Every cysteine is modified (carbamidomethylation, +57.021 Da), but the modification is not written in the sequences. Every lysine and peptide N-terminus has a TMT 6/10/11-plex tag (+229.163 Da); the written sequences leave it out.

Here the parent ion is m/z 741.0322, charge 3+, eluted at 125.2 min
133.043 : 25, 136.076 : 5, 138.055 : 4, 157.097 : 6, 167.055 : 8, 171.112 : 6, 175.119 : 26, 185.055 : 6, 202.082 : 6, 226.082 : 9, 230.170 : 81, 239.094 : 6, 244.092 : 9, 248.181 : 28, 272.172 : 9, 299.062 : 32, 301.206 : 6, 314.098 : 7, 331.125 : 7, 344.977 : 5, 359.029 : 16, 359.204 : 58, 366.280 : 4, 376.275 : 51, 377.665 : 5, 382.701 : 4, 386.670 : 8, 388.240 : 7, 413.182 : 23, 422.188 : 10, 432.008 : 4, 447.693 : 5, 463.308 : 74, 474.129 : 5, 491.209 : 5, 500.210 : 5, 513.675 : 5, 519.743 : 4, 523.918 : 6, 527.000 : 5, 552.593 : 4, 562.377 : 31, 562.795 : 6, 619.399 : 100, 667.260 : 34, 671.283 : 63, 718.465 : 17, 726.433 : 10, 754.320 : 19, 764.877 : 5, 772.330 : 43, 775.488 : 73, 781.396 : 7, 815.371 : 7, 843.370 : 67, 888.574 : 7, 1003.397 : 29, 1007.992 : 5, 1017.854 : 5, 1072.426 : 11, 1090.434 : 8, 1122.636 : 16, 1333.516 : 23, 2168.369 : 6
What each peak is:
* 376.275 = y1
* 463.308 = y2
* 562.377 = y3
* 619.399 = y4
* 718.465 = y5
* 775.488 = y6
* 888.574 = y7
* 671.283 = b5
* 772.330 = b6
* 843.370 = b7
* 1003.397 = b8
* 1090.434 = b9
* 1333.516 = b11
* 754.320 = b6-H2O
* 1072.426 = b9-H2O
* 815.371 = a7
* 157.097 = GV internal
* 171.112 = IG internal
* 202.082 = SN internal
* 226.082 = NE-H2O internal
* 244.092 = NE internal
* 331.125 = SNE internal
* 133.043 = imm. C(cam)
* 230.170 = tag ion
Possible peptides:
  GDN(-17.03)GDTACSNEIGVGVSK: more likely than not, 70%

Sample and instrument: The biological material was derived from Homo sapiens. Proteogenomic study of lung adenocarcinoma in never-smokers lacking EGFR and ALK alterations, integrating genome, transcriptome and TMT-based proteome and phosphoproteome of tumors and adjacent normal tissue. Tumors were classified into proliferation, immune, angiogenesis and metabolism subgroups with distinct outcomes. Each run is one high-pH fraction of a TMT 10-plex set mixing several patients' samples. Proteins were cut into peptides with trypsin. The instrument was Q Exactive, and the fragmentation method was HCD.